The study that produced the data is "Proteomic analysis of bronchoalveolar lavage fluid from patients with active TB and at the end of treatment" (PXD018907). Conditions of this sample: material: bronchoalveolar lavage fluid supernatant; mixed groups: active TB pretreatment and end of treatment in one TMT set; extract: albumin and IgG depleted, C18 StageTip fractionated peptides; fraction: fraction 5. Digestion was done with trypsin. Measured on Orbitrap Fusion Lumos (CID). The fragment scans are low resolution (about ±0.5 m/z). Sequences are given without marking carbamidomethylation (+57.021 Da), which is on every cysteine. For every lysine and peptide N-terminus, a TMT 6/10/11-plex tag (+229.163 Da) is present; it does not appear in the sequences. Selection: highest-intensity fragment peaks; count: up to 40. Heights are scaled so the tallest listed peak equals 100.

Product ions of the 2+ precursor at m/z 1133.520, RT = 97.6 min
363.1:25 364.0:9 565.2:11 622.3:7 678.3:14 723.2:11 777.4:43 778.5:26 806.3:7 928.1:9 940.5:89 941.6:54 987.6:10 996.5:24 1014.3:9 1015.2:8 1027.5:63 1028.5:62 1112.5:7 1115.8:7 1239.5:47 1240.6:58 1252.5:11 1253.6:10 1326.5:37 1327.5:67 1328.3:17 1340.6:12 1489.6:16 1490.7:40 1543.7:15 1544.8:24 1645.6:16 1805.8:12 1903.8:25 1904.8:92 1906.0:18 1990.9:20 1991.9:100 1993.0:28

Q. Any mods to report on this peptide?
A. No, none to report.

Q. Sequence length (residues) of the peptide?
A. The peptide has 18 residues.

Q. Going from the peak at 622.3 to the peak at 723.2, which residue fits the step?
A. A residue mass of 101.0, that of threonine (T), matches the observed gap of 100.9.

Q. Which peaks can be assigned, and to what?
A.
m/z 363.1: y3+ +SPC
m/z 622.3: y5+ +CV
m/z 723.2: y6+ +T
m/z 1014.3: y9+ +SGF
m/z 1239.5: y11+ +PQ
m/z 1326.5: y12+ +S
m/z 1489.6: y13+ +Y
m/z 565.2: b3+ +GYD
m/z 678.3: b4+ +L
m/z 777.4: b5+ +V
m/z 940.5: b6+ +Y
m/z 1027.5: b7+ +S
m/z 1252.5: b9+ +PQ
m/z 1543.7: b12+ +SGF
m/z 1903.8: b15+ +TCV
m/z 1990.9: b16+ +S
m/z 364.0: y3+ 13C
m/z 778.5: b5+ 13C
m/z 941.6: b6+ 13C
m/z 1253.6: b9+ 13C

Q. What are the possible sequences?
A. GYDLVYSPQSGFTCVSPC - 0.99

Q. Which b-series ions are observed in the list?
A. b3, b4, b5, b6, b7, b9, b12, b15 and b16.

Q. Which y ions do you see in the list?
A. y3, y5, y6, y9, y11, y12 and y13.